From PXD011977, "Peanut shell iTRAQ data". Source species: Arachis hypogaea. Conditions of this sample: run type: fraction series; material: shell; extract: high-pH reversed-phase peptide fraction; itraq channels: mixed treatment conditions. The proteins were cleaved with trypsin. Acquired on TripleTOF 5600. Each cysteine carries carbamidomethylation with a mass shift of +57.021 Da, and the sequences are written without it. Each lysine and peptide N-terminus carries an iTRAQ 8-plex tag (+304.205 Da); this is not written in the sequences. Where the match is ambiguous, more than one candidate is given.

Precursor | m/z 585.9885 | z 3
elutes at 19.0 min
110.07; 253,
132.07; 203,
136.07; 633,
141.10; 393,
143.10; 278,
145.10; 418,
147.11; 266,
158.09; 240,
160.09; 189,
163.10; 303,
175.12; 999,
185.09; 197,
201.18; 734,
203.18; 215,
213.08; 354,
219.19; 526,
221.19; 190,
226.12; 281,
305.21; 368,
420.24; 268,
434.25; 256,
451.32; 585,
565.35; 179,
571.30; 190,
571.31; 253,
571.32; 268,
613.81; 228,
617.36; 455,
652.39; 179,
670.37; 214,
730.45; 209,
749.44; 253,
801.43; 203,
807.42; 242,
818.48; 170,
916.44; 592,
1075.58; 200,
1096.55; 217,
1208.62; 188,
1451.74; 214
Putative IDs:
* YGREESISLLER (99%)
Modifications: only the fixed ones | Chemical formula: C69[13C]7H126N21[15N]O25 | Monoisotopic mass: 1754.9470 Da | Mass error: -1.9 ppm | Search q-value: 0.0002 | Measured neutral mass: 1754.944 Da | Order taken from the database: Y1-R3, E4-S6, L10-E11
Fragment ions: 175.12 is y1 | 617.36 is y5 | 730.45 is y6 | 1075.58 is y9 | 613.81 is b8²⁺ | 670.37 is b9²⁺ | 158.09 is y1-NH3 | 1208.62 is b8-H2O | 136.07 is Imm-Y